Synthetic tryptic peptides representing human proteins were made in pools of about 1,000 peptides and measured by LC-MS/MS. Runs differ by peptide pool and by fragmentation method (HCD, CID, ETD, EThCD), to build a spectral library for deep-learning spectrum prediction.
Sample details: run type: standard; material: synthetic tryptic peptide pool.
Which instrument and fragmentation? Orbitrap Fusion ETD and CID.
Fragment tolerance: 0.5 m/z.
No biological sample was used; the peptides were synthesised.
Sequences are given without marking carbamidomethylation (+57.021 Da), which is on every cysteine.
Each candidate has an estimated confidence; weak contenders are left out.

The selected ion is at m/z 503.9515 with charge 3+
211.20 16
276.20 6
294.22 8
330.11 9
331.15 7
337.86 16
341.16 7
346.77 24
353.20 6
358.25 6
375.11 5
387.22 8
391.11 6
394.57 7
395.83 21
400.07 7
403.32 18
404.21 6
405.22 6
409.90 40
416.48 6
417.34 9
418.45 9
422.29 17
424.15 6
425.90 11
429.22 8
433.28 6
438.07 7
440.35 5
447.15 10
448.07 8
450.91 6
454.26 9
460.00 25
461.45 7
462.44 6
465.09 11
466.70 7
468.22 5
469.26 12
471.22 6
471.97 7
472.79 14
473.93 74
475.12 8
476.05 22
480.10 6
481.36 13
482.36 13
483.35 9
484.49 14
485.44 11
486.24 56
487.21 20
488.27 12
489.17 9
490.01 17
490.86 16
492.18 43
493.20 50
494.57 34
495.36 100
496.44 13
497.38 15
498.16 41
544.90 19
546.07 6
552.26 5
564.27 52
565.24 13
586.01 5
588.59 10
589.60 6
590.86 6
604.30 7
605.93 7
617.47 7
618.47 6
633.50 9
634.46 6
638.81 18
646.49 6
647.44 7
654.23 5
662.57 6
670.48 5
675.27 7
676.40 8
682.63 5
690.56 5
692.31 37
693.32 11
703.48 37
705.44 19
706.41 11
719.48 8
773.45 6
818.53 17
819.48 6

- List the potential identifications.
  VANHVALLQAASTSK
Certainty: 0.99

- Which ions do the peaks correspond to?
  y10(2+) 495.36; b9(2+) 473.93; y6 564.27; y5 493.20; precursor-H2O(3+) 498.16; b8(2+) 409.90; y7 692.31; y9(2+) 460.00; y7(2+) 346.77; y11(2+) or b11(2+) 544.90; b7 705.44; b13(2+) 638.81; y8(2+) 403.32; y4 or b4 422.29; b8 818.53; y6+i 565.24; b7+i 706.41; y7+i 693.32; b12(2+) 588.59; b7(2+) 353.20; b8+i 819.48; y13(2+) 670.48

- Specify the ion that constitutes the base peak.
  The ion observed at m/z 495.36 is y10(2+). It represents the last 10 residues (ALLQAASTSK), charge 2+.

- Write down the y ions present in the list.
  y5, y6, y7, y8, y9, y10 and y13.